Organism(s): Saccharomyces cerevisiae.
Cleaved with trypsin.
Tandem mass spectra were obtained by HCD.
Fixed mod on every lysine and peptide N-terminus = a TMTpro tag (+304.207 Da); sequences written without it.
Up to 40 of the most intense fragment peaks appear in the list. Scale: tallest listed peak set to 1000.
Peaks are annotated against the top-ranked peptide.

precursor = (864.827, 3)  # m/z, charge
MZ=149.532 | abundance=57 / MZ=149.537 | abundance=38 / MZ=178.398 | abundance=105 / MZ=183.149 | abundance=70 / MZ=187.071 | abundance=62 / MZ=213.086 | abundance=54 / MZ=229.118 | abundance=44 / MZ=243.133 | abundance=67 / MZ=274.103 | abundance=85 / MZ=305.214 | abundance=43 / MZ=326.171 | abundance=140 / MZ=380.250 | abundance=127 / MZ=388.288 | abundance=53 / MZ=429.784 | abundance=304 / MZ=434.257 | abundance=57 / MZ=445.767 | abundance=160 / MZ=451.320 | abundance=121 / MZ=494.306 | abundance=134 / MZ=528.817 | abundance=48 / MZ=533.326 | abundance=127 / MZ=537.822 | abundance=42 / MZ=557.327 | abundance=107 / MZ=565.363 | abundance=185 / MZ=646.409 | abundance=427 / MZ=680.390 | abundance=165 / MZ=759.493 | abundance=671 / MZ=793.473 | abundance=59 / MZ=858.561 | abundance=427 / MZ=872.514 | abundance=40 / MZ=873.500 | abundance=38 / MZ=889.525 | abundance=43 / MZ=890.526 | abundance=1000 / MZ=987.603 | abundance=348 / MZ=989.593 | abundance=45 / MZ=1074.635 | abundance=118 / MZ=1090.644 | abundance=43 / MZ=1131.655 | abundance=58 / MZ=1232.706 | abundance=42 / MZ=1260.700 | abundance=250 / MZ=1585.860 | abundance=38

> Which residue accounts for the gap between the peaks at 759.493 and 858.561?
Measured gap 99.068 versus residue mass 99.068: a match to valine (V).

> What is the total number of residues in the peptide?
The peptide has 18 residues.

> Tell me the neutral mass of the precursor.
2591.459 Da, from (m/z − 1.00728) × 3.

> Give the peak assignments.
y1 +K (451.320) | y2 +N (565.363) | y3 +D (680.390) | y4 +L (793.473) | y5 +P (890.526) | y5²⁺ (445.767) | y6 +V (989.593) | y7 +T (1090.644) | b1 +E (434.257) | b2 +V (533.326) | b3 +I (646.409) | b4 +I (759.493) | b5 +V (858.561) | b6 +E (987.603) | b7 +S (1074.635) | b8 +G (1131.655) | b9 +E (1260.700) | y5-H2O (872.514) | y5-NH3 (873.500) | b12-H2O (1585.860) | a9 (1232.706) | int GE (187.071) | int VE (229.118) | int EL (243.133) | int ESG (274.103) | int PLD (326.171) | cleaved tag (305.214)

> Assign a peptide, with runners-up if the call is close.
1. EVIIVESGELETVPLDNK (confidence 0.99)

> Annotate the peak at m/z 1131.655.
Ion b8 is the peak at m/z 1131.655: the first 8 residues (EVIIVESG), charge 1+.